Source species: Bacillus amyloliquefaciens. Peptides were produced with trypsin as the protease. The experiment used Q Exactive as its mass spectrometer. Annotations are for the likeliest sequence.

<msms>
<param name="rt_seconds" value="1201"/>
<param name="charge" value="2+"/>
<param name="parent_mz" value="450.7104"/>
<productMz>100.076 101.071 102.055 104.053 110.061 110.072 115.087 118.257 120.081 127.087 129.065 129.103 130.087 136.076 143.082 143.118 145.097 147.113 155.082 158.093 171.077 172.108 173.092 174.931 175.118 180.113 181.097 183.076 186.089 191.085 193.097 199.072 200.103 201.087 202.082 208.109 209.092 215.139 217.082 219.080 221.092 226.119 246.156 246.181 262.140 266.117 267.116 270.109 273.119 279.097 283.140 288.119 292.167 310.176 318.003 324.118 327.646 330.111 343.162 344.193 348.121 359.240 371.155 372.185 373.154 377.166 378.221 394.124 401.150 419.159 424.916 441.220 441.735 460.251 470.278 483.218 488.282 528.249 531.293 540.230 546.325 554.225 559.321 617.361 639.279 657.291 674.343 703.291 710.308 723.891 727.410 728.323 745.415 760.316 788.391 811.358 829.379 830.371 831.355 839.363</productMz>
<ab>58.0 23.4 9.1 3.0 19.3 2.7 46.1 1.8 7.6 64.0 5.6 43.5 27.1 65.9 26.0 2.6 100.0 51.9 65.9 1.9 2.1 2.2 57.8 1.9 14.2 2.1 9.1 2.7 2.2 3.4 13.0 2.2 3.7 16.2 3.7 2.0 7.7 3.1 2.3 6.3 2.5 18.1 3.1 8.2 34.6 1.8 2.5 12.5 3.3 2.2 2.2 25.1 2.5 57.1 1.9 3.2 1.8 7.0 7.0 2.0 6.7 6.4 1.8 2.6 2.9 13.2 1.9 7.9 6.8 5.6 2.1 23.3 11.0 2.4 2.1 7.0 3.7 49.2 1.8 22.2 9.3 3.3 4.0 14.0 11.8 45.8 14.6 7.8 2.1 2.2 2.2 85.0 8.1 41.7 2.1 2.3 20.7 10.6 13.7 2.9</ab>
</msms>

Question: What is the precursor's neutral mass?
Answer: By the relation M = (m/z − 1.00728) × 2, M is 899.406 Da.

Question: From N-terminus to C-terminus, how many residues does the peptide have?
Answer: 8 amino acid residues.

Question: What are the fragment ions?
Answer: a2 = 145.097 | y6 = 728.323 | b2-H2O = 155.082 | immonium Y = 136.076 | b2 = 173.092 | y2 = 310.176 | y1 = 147.113 | y4 = 528.249 | y5 = 657.291 | y1-H2O = 129.103 | y1-NH3 = 130.087 | AES internal = 288.119 | y3 = 441.220 | y7 = 829.379 | b3-H2O = 226.119 | AE internal = 201.087 | AES-H2O internal = 270.109 | y5-H2O = 639.279 | immonium E = 102.055 | ESM-H2O internal = 330.111 | ESM internal = 348.121 | SM internal = 219.080 | AESM internal = 419.159 | SM-CO internal = 191.085 | immonium M = 104.053 | AE-H2O internal = 183.076 | y2-H2O = 292.167 | ES internal = 217.082 | ES-H2O internal = 199.072

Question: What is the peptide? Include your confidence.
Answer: ATAESMYK - confident, 99%
Looks chimeric with: AAGYYDDK [z=2] - b2 = 143.082 | b3 = 200.103 | y2 = 262.140 | y3 = 377.166 | y4 = 540.230 | y5 = 703.291 | y6 = 760.316 | y7 = 831.355